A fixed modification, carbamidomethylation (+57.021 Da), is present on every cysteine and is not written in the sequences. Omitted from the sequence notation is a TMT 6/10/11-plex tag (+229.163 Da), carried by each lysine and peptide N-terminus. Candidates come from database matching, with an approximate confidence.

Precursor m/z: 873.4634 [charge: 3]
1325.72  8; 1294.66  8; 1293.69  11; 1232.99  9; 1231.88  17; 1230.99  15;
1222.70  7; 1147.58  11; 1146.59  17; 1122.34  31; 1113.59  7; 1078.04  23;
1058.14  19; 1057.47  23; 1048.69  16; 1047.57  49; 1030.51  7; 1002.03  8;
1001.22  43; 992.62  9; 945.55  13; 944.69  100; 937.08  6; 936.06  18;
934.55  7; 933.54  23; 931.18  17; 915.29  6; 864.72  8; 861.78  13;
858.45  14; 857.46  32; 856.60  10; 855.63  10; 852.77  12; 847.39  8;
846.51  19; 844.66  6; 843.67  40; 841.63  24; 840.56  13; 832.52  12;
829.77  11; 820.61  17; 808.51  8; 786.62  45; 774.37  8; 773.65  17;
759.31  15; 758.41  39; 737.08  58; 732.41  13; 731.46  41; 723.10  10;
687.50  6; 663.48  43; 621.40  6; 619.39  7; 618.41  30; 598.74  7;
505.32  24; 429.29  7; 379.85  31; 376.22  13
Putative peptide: REQDVPNQEFVNSDLLEK
Estimated confidence: very strong
Modifications: only the fixed ones | Monoisotopic mass: 2617.3753 Da | Precursor mass error: -2.7 ppm | Explained intensity: 71% | Backbone bonds with an ion: 12 of 17 | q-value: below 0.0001 | Organism: Rattus norvegicus | Neutral mass: 2617.368 Da
Peak identities: 376.22 is y1, 505.32 is y2, 618.41 is y3, 731.46 is y4, 846.51 is y5, 933.54 is y6, 1047.57 is y7, 1146.59 is y8, 1293.69 is y9, 931.18 is y14²⁺, 758.41 is b4, 379.85 is b4²⁺, 857.46 is b5, 429.29 is b5²⁺, 598.74 is b8²⁺, 1325.72 is b9, 663.48 is b9²⁺, 737.08 is b10²⁺, 786.62 is b11²⁺, 843.67 is b12²⁺, 944.69 is b14²⁺, 1001.22 is b15²⁺, 1057.47 is b16²⁺, 1122.34 is b17²⁺, 1030.51 is y7-NH3, 619.39 is y3 13C, 732.41 is y4 13C, 759.31 is b4 13C, 847.39 is y5 13C, 858.45 is b5 13C, 934.55 is y6 13C, 1048.69 is y7 13C, 1147.58 is y8 13C, 1294.66 is y9 13C

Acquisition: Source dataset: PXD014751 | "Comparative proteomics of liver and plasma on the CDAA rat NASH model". Taxon: Rattus norvegicus. Digestion: trypsin. The measurements used Orbitrap Fusion Lumos as the mass spectrometer and CID for fragmentation. Fragment m/z values are accurate only to about 0.5.